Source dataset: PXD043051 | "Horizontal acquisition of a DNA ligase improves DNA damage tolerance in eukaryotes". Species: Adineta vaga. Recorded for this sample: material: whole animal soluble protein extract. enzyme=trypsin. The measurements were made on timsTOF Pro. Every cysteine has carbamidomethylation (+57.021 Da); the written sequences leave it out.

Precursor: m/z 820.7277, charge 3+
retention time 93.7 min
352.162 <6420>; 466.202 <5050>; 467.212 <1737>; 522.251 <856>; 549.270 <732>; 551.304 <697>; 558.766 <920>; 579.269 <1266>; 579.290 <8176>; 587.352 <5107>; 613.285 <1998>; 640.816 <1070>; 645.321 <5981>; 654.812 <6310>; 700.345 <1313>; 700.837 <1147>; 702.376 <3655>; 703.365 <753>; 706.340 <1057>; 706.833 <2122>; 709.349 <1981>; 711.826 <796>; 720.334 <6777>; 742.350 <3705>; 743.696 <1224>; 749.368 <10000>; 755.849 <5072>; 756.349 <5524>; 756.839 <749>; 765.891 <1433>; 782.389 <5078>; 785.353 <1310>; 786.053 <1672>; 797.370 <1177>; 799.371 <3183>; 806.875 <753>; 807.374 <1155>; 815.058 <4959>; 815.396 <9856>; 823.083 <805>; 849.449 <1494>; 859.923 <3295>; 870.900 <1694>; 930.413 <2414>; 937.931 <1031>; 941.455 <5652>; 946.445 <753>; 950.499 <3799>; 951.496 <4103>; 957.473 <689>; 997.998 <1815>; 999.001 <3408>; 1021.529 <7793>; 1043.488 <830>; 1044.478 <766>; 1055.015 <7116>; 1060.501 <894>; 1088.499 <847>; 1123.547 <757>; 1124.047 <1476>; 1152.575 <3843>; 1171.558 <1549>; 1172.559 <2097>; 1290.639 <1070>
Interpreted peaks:
y(5): 587.352
y(6) +D: 702.376
y(7) +F: 849.449
y(8) +T: 950.499
y(9) +A: 1021.529
y(10) +M: 1152.575
y(11)++ +H: 645.321
y(12)++ +Q: 709.349
y(13)++ +L: 765.891
y(15)++ +GM: 859.923
y(16)++ +Y: 941.455
y(17)++ +L: 997.998
y(18)++ +N: 1055.015
y(19)++ +H: 1123.547
y(19)+++: 749.368
y(20)+++ +V: 782.389
b(3) +DVH: 352.162
b(4) +N: 466.202
b(5) +L: 579.290
b(6) +Y: 742.350
b(7) +G: 799.371
b(8) +M: 930.413
b(9) +L: 1043.488
b(9)++: 522.251
b(10) +Q: 1171.558
b(11)++ +H: 654.812
b(12)++ +M: 720.334
b(13)++ +A: 755.849
y(12)-H2O++: 700.345
y(12)-NH3++: 700.837
b(12)-NH3++: 711.826
b(14)-H2O++: 797.370
b(15)-H2O++: 870.900
p-NH3+++: 815.058
b(13)++ isotope: 756.349
p-NH3+++ isotope: 815.396
y(8) isotope: 951.496
y(19)++ isotope: 1124.047
b(10) isotope: 1172.559
Ranked matches:
* DVHNLYGMLQHMATFDGLLER (firm)
PTMs: none; Formula: C108H166N30O32S2; Theoretical neutral mass: 2459.1726 Da; Cleavages seen: 16 of 20; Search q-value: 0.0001